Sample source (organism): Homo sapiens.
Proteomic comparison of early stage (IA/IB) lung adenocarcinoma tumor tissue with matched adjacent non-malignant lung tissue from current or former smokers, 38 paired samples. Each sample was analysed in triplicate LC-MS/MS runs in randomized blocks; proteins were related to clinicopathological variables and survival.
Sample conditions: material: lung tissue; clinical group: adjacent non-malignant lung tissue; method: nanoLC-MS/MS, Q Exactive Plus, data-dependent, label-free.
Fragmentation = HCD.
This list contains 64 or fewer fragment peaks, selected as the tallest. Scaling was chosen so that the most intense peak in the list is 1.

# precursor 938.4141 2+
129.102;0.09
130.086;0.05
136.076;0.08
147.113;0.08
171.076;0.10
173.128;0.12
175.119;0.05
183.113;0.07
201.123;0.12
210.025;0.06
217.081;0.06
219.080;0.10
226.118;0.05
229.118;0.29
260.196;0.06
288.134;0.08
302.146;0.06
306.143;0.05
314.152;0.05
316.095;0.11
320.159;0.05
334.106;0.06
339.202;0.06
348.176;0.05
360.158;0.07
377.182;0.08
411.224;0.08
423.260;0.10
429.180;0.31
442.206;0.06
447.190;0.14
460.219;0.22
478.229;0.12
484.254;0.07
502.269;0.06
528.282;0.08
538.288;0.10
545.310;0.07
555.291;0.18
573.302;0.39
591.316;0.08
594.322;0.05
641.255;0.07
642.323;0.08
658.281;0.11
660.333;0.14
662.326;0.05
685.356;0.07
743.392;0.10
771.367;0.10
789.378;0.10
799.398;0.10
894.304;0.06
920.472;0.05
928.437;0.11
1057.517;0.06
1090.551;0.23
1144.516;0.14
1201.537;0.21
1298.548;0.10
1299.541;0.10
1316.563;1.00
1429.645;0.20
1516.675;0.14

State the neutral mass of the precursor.
By the relation M = (m/z − 1.00728) × 2, M is 1874.814 Da.

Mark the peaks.
147.113: y1, 260.196: y2, 423.260: y3, 538.288: y4, 685.356: y5, 799.398: y6, 928.437: y7, 1144.516: y9, 1201.537: y10, 1316.563: y11, 1429.645: y12, 1516.675: y13, 229.118: b2, 360.158: b3, 447.190: b4, 129.102: y1-H2O, 130.086: y1-NH3, 1298.548: y11-H2O, 1299.541: y11-NH3, 429.180: b4-H2O, 201.123: a2, 217.081: SE internal, 219.080: MS internal, 316.095: DMS-H2O internal, 334.106: DMS internal, 136.076: imm(Y)

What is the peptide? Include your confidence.
1) LDMSIN[+0.9840]GSEENFDYLK (confidence 0.99)

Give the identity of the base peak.
m/z 1316.563, ion y11, the last 11 residues (NGSEENFDYLK), charge 1+.

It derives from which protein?
Collagen alpha-6(VI) chain (COL6A6, A6NMZ7), residues 234 to 249.

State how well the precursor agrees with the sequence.
m/z (calc) = 938.4195; error = -5.7 ppm.

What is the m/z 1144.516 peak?
The ion at m/z 1144.516 is y9, corresponding to the last 9 residues (SEENFDYLK), charge 1+.